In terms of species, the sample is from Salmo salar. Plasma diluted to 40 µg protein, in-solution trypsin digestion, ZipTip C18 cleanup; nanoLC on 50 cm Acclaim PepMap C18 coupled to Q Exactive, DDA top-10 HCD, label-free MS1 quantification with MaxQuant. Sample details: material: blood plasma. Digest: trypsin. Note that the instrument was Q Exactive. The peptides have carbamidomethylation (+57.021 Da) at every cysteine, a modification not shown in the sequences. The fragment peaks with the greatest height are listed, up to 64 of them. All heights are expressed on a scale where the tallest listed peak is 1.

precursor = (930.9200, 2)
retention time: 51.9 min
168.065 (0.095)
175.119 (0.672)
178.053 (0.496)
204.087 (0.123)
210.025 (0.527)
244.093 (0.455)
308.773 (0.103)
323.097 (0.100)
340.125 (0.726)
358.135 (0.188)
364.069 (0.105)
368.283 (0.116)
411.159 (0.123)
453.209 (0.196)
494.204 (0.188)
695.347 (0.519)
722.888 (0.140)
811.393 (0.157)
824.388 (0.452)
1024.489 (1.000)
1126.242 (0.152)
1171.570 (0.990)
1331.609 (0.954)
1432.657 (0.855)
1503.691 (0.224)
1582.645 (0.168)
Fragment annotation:
175.119 y1 +R
453.209 y3 +YD
695.347 y5 +NK
824.388 y6 +E
1171.570 y9 +FSL
1331.609 y10 +C
1432.657 y11 +T
1503.691 y12 +A
244.093 b2 +EN
358.135 b3 +N
340.125 b3-H2O
411.159 b4-H2O
Peptide call: ENNATCFSLENKYDR
Certainty: 90%
Competing matches: nothing close
PTMs: only the fixed ones; Calculated monoisotopic mass: 1859.8108 Da; Mass error: +7.9 ppm; Bond coverage: 9 of 14; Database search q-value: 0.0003; Source protein: Leucine-rich repeat-containing protein DDB_G0290503 isoform X1 (LOC106569441, A0ABM3CUI0); Protein positions: 450-464; Taxon: Salmo salar; Residues the ladder does not order: E1-N2, F7-L9, N11-K12, Y13-D14